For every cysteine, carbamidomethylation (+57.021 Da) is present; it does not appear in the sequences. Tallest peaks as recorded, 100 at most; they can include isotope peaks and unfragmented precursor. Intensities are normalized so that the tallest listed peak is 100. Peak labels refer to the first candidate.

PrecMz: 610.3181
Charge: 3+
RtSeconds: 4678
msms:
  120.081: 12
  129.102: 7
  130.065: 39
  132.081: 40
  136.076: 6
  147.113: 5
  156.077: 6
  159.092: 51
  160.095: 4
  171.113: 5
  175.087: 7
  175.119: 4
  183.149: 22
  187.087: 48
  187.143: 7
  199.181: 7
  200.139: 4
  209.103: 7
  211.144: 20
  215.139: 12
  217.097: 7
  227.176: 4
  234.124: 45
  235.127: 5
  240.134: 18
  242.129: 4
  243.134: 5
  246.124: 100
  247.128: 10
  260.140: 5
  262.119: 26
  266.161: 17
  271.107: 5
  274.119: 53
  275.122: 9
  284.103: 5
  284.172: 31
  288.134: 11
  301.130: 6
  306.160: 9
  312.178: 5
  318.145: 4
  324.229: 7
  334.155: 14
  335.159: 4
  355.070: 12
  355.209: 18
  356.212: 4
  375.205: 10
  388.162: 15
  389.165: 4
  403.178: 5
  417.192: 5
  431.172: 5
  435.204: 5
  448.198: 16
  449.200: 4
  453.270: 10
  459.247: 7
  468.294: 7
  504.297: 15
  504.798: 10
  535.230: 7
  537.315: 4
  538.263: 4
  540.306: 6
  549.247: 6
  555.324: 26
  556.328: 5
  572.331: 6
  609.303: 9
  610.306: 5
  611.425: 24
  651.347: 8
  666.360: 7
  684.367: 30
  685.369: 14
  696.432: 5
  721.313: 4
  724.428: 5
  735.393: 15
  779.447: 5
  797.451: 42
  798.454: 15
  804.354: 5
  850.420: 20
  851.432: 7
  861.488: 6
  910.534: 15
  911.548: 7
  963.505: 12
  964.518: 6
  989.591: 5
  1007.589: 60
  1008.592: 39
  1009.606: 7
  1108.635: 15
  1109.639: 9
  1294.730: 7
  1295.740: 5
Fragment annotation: 147.113 y1+ +K, 284.172 y2+ +H, 355.209 y3+ +A, 468.294 y4+ +L, 555.324 y5+ +S, 684.367 y6+ +E, 797.451 y7+ +L, 910.534 y8+ +L, 1007.589 y9+ +P, 504.297 y9++, 1108.635 y10+ +T, 274.119 b2+ +SW, 388.162 b3+ +N, 535.230 b4+ +F, 721.313 b5+ +W, 129.102 y1-H2O+, 266.161 y2-H2O+, 537.315 y5-H2O+, 666.360 y6-H2O+, 779.447 y7-H2O+, 804.354 b6-H2O+, 246.124 a2+, 183.149 internal-PL-CO, 199.181 internal-LL-CO, 209.103 internal-AH, 211.144 internal-PL, 215.139 internal-LE-CO, 227.176 internal-LL, 234.124 internal-NF-CO, 243.134 internal-LE, 260.140 internal-WT-CO, 262.119 internal-NF, 288.134 internal-WT, 301.130 internal-WN, 306.160 internal-FW-CO, 324.229 internal-PLL, 334.155 internal-FW, 417.192 internal-FWT-H2O, 435.204 internal-FWT, 448.198 internal-WNF, 453.270 internal-PLLE, 540.306 internal-PLLES, 549.247 internal-NFWT, 120.081 F immonium, 159.092 W immonium, 160.095 W immonium isotope, 235.127 internal-NF-CO isotope, 247.128 a2+ isotope, 275.122 b2+ isotope, 335.159 internal-FW isotope, 356.212 y3+ isotope, 389.165 b3+ isotope, 449.200 internal-WNF isotope, 504.798 y9++ isotope, 556.328 y5+ isotope, 685.369 y6+ isotope, 798.454 y7+ isotope, 1008.592 y9+ isotope, 1109.639 y10+ isotope
Candidate: SWNFWTPLLESLAHK 99%
Elemental formula: C88H125N21O22 | Error: +0.9 ppm | Organism: Homo sapiens | Order not shown by the fragments: S1-W2

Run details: Biological source: Homo sapiens. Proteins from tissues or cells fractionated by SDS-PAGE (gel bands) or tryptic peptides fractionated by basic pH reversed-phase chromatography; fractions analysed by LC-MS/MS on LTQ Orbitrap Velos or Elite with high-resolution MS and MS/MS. Conditions of this sample: clinical group: histologically normal; time: adult; material: monocytes; extract: basic reversed-phase peptide fractionation; method: basic reversed-phase fractionation, LTQ Orbitrap Elite; fraction: 06. Fragmentation = HCD.